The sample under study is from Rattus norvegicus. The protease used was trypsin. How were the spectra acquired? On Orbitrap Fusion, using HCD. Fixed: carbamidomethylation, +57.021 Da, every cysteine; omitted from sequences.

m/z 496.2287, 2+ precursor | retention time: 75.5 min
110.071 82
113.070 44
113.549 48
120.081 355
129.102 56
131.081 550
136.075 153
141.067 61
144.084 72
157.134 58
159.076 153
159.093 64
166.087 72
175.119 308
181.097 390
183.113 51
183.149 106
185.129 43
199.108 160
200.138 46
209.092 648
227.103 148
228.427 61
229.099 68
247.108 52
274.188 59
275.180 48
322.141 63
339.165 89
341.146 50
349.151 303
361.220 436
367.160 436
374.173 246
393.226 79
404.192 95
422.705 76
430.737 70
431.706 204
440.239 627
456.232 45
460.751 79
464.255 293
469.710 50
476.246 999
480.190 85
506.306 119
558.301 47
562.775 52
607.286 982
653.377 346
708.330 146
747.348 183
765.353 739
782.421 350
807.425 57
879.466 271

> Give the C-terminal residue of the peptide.
R, that is, arginine.

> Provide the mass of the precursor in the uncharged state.
With 1.00728 as the proton mass, (m/z − 1.00728) × 2 = 990.443 Da.

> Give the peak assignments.
175.119 is y(1) +R | 274.188 is y(2) +V | 361.220 is y(3) +S | 476.246 is y(4) +D | 607.286 is y(5) +M | 708.330 is y(6) +T | 765.353 is y(7) +G | 431.706 is y(8)^2+ +P | 227.103 is b(2) +EP | 747.348 is y(7)-18 | 374.173 is y(7)-18^2+ | 422.705 is y(8)-18^2+ | 209.092 is b(2)-18 | 367.160 is b(4)-18 | 199.108 is a(2) | 131.081 is int. GT-28 | 141.067 is int. GT-18 | 159.076 is int. GT

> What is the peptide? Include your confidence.
  EPGTMDSVR, very strong

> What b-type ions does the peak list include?
b2.

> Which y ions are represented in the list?
y1, y2, y3, y4, y5, y6, y7 and y8.